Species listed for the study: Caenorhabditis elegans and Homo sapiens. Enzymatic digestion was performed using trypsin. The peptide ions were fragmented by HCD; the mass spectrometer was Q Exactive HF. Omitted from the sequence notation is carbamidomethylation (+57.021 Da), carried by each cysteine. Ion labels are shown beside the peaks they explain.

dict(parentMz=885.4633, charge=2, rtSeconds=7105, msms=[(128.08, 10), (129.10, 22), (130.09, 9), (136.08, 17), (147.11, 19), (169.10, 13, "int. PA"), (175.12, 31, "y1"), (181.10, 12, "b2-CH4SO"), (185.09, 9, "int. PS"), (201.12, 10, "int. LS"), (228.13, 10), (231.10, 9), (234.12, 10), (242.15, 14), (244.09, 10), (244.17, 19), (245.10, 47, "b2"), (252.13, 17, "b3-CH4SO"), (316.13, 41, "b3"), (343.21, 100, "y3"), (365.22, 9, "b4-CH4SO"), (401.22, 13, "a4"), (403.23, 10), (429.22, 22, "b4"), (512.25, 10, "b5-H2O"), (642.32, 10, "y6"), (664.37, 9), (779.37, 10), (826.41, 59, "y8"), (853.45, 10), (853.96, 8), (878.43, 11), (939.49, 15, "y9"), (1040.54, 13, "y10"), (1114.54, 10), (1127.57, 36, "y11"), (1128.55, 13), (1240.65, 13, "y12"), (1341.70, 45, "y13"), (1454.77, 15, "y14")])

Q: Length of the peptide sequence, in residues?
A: The peptide has 17 residues.

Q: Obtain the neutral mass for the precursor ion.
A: Neutral mass = 2 × (m/z − 1.00728) = 1768.912 Da.

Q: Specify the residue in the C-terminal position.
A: Arginine, i.e. R.

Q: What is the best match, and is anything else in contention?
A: M[Oxidation]PAITLSTLPSPSDPAR (near certain, 99%)

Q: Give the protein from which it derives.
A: Nicalin (nra-2, A5JYX8, Caenorhabditis elegans), residues 381 to 397.

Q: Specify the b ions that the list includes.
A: b2, b3 and b4.

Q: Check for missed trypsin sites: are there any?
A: Zero missed sites.

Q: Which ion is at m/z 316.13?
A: m/z 316.13 corresponds to b3, i.e. the first 3 residues (MPA), charge 1+.